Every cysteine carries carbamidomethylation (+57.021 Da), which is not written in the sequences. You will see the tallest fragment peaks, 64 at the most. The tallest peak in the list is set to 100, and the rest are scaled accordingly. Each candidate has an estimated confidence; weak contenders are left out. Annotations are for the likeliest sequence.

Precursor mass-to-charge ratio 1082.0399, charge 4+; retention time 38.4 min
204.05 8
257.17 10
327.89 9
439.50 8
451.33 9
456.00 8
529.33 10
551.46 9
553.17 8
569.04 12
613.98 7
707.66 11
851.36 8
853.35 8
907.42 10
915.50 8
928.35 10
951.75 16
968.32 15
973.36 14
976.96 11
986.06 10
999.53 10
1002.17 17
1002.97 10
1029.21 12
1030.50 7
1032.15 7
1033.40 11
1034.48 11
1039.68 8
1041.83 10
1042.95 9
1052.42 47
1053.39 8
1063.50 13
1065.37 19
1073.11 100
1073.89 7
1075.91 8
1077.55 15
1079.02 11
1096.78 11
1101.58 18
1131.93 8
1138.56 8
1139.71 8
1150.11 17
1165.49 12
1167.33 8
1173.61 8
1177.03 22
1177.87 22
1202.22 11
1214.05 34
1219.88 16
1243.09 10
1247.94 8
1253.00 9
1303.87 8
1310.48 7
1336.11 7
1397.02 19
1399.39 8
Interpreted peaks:
y7+: 973.36
y8+ +Q: 1101.58
y8++: 551.46
y22++: 1397.02
y26+++: 1073.11
y29+++ +PQS: 1177.03
y30+++ +Q: 1219.88
y35+++: 1399.39
b3+ +QAQ: 327.89
b4+ +Q: 456.00
b5+ +I: 569.04
b19++: 1065.37
b21++ +GC: 1173.61
parent-H2O++++: 1077.55
Rank 1: QAQQIVQPQSPLVDSQRKPGCYDNGKHYQINQQWER as its M+1 isotope
Match probability: 45%
Runners-up: QAQQIVQPQSPLVDSQRKPGCYDN(deam)GKHYQINQQWER 25%

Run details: Sample origin: Sus scrofa domesticus. Extracellular vesicles isolated by differential ultracentrifugation and 0.22 µm filtration; lysed in 8 M urea, trypsin digested; nano-LC C18 75 min gradient on UltiMate 3000 coupled to Orbitrap Fusion Lumos, positive mode, data-dependent acquisition. Sample conditions: strain: Duroc; material: seminal plasma extracellular vesicles; method: nano-LC C18, Orbitrap Fusion Lumos, positive mode, data-dependent acquisition. The digest was prepared with trypsin. The peptide ions were fragmented by HCD. Fragment m/z values are accurate only to about 0.5.